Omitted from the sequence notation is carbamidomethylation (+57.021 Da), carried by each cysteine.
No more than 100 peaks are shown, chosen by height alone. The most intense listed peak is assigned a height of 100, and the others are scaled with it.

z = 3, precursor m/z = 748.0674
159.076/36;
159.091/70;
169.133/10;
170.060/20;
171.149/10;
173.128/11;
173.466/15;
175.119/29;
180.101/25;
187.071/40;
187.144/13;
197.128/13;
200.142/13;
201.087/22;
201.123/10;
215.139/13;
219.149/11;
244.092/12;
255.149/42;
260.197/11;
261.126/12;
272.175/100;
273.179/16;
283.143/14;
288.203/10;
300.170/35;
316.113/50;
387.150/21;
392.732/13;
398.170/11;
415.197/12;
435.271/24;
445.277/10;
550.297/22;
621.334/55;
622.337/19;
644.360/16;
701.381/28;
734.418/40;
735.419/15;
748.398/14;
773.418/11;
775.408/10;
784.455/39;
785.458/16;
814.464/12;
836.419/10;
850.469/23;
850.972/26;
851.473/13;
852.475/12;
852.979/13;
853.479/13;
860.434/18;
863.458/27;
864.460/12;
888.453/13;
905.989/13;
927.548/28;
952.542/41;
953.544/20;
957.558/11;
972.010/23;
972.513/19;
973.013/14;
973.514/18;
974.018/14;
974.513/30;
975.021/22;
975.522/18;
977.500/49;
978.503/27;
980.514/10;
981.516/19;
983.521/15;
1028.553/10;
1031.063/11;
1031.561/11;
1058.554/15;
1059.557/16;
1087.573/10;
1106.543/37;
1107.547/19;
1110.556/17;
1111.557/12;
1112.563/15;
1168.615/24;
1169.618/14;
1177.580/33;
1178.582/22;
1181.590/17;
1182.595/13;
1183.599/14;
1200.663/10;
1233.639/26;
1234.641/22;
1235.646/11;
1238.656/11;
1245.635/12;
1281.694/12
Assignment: WLDQPIAHLSEPAPIENAIK
P(correct): 0.99
Runners-up: n/a
PTMs: none | Theoretical neutral mass: 2241.1794 Da | Explained intensity: 30% | Backbone bonds with an ion: 10 of 19 | Neutral mass: 2241.180 Da
Peak assignments: immonium W at 159.091, y2 at 260.197, a2 at 272.175, a2 iso1 at 273.179, b2 at 300.170, y7++ at 392.732, b3 at 415.197, internal-IAHL at 435.271, y4 at 445.277, y7 at 784.455, y7 iso1 at 785.458, y16++ at 850.469, y16++ iso1 at 850.972, y16++ iso2 at 851.473, y17-NH3++ at 905.989, y9 at 952.542, y9 iso1 at 953.544, y18++ at 972.010, y18++ iso1 at 972.513, y18++ iso2 at 973.013, y18++ iso3 at 973.514, y19++ at 1028.553, y11 at 1168.615, y11 iso1 at 1169.618, y12 at 1281.694

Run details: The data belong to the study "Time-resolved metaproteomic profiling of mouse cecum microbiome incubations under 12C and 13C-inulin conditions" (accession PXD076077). Proteolytic enzyme: trypsin. Acquisition details: instrument Orbitrap Fusion, fragmentation HCD.